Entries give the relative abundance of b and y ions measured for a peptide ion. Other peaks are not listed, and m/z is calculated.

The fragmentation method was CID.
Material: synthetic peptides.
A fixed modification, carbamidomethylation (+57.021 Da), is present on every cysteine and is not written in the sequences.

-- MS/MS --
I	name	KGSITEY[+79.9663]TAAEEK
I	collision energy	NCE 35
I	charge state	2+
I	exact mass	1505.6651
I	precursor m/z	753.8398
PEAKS
273.156|1 "b3"
276.155|24 "y2"
324.664|2 "y6(2+)"
386.240|17 "b4"
405.198|12 "y3"
476.235|20 "y4"
480.707|1 "b8(2+)"
487.287|5 "b5"
510.700|1 "y8(2+)"
516.226|2 "b9(2+)"
547.272|17 "y5"
551.744|6 "b10(2+)"
561.224|5 "y9(2+)"
616.330|14 "b6"
617.766|3 "y10(2+)"
648.320|20 "y6"
661.282|2 "y11(2+)"
680.787|13 "b12(2+)"
689.792|10 "y12(2+)"
859.360|9 "b7"
891.350|33 "y7"
960.407|13 "b8"
1020.392|21 "y8"
1031.444|30 "b9"
1102.482|45 "b10"
1121.440|100 "y9"
1231.524|82 "b11"
1234.524|14 "y10"
1321.556|20 "y11"
1360.567|52 "b12"
1378.577|53 "y12"

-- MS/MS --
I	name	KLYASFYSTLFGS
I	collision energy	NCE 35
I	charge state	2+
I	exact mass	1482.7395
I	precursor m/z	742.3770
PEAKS
242.186|1 "b2"
310.140|11 "y3"
355.697|2 "b6(2+)"
405.250|3 "b3"
423.224|4 "y4"
476.287|9 "b4"
480.745|2 "b8(2+)"
524.271|5 "y5"
531.269|5 "b9(2+)"
563.319|12 "b5"
587.811|12 "b10(2+)"
611.304|19 "y6"
661.345|32 "b11(2+)"
689.856|100 "b12(2+)"
710.387|28 "b6"
774.367|12 "y7"
873.451|22 "b7"
921.435|8 "y8"
960.483|9 "b8"
1008.467|7 "y9"
1061.530|13 "b9"
1079.504|4 "y10"
1174.614|68 "b10"
1242.568|4 "y11"
1321.683|14 "b11"

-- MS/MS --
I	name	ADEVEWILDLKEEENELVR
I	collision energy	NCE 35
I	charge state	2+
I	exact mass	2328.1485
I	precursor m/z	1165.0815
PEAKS
387.271|6 "y3"
415.182|4 "b4"
516.314|6 "y4"
544.225|13 "b5"
630.357|25 "y5"
656.843|4 "b11(2+)"
730.304|28 "b6"
743.891|6 "y12(2+)"
759.400|21 "y6"
785.885|2 "b13(2+)"
800.433|4 "y13(2+)"
843.388|30 "b7"
850.407|4 "b14(2+)"
888.442|40 "y7"
893.473|34 "y14(2+)"
956.472|21 "b8"
957.994|19 "y15(2+)"
971.949|8 "b16(2+)"
1007.528|11 "y16(2+)"
1017.485|77 "y8"
1028.491|6 "b17(2+)"
1071.499|42 "b9"
1078.026|4 "b18(2+)"
1129.563|9 "y18(2+)"
1145.580|81 "y9"
1184.583|13 "b10"
1258.664|100 "y10"
1312.678|2 "b11"
1373.691|98 "y11"
1441.721|15 "b12"
1486.775|100 "y12"
1570.764|9 "b13"
1599.859|42 "y13"
1699.806|9 "b14"
1785.938|17 "y14"
1914.981|9 "y15"
1942.892|4 "b16"

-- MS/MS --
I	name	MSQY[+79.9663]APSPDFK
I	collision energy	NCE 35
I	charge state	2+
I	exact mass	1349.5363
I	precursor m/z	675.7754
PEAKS
219.080|2 "b2"
294.181|16 "y2"
347.138|6 "b3"
409.208|2 "y3"
506.261|39 "y4"
566.739|87 "y9(2+)"
590.168|38 "b4"
593.293|10 "y5"
610.255|50 "y10(2+)"
661.205|61 "b5"
690.346|100 "y6"
758.258|4 "b6"
761.383|56 "y7"
845.290|17 "b7"
1004.412|73 "y8"
1057.370|18 "b9"
1132.471|7 "y9"
1204.438|7 "b10"
1219.503|7 "y10"

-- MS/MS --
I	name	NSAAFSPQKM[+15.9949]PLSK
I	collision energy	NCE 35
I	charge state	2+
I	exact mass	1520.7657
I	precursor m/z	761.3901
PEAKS
234.145|17 "y2"
273.119|17 "b3"
344.156|17 "b4"
444.282|67 "y4"
516.281|8 "y9(2+)"
578.257|17 "b6"
588.279|8 "b11(2+)"
589.816|17 "y10(2+)"
591.317|17 "y5"
625.334|25 "y11(2+)"
660.853|33 "y12(2+)"
688.337|8 "b13(2+)"
704.369|17 "y13(2+)"
719.412|17 "y6"
931.463|17 "b9"
944.523|100 "y8"
1031.555|83 "y9"
1078.499|50 "b10"
1178.624|42 "y10"
1249.661|17 "y11"
1288.635|25 "b12"
1375.667|8 "b13"

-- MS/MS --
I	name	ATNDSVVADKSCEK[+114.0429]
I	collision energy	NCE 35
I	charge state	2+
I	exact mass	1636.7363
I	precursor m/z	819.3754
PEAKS
261.156|12 "y1"
287.135|2 "b3"
390.198|3 "y2"
402.162|16 "b4"
489.194|6 "b5"
501.249|3 "b10(2+)"
525.748|2 "y8(2+)"
544.765|3 "b11(2+)"
550.229|7 "y3"
588.262|13 "b6"
618.798|4 "y10(2+)"
624.780|1 "b12(2+)"
637.261|22 "y4"
676.312|8 "y11(2+)"
687.331|13 "b7"
689.301|1 "b13(2+)"
733.333|13 "y12(2+)"
758.368|7 "b8"
765.356|34 "y5"
783.857|9 "y13(2+)"
873.395|7 "b9"
880.383|41 "y6"
951.420|100 "y7"
1001.490|5 "b10"
1050.488|89 "y8"
1088.522|11 "b11"
1149.557|15 "y9"
1236.589|12 "y10"
1248.552|7 "b12"
1351.616|3 "y11"
1377.595|24 "b13"

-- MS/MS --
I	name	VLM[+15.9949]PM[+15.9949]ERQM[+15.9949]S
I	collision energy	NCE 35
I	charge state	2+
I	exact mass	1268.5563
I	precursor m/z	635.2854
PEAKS
213.160|3 "b2"
253.085|2 "y2"
360.195|20 "b3"
381.144|1 "y3"
455.691|6 "y7(2+)"
529.209|65 "y8(2+)"
537.245|5 "y4"
582.764|24 "b9(2+)"
585.751|6 "y9(2+)"
666.288|3 "y5"
733.326|3 "b6"
889.427|2 "b7"
910.376|100 "y7"
1017.486|3 "b8"
1057.411|7 "y8"